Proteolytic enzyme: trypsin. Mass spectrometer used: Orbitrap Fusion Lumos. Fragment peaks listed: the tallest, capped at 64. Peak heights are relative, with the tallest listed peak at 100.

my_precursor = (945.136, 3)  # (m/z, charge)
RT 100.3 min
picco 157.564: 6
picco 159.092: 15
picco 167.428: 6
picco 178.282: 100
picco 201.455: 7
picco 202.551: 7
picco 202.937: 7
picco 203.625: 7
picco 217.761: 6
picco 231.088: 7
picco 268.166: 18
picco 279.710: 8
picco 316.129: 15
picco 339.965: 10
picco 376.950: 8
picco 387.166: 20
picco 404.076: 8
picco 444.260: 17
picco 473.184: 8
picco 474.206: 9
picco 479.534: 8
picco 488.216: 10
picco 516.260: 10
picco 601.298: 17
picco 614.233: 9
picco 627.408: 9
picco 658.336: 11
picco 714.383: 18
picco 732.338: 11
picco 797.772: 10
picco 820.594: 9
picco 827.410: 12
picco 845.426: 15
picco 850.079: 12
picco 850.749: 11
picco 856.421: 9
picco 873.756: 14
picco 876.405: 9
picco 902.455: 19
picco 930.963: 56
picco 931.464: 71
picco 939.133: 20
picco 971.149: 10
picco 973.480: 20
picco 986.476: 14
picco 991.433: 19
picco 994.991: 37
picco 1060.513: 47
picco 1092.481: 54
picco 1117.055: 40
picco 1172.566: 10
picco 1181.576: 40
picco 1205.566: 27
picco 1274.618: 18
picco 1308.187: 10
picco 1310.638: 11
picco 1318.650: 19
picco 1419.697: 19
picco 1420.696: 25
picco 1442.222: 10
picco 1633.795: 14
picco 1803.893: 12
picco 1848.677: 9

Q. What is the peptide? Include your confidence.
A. LTAWELMQGGIDVTLITDSMAAHTMK - 0.99

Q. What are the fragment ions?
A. y(4) = 516.260, y(6) = 658.336, y(8) = 876.405, y(9) = 991.433, y(10) = 1092.481, y(11) = 1205.566, y(12) = 1318.650, y(13) = 1419.697, y(15) = 1633.795, y(17) = 1803.893, y(17)++ = 902.455, y(18)++ = 930.963, y(19)++ = 994.991, y(20)++ = 1060.513, y(21)++ = 1117.055, y(22)++ = 1181.576, y(23)++ = 1274.618, y(23)+++ = 850.079, y(24)+++ = 873.756, b(5) = 601.298, b(6) = 714.383, b(7) = 845.426, b(8) = 973.480, y(19)-NH3++ = 986.476, y(22)-H2O++ = 1172.566, b(3)-H2O = 268.166, b(7)-H2O = 827.410, prec-H2O+++ = 939.133, internal WE = 316.129, internal AWE = 387.166, internal TAWE = 488.216, imm. W = 159.092, y(18)++ isotope = 931.464, y(13) isotope = 1420.696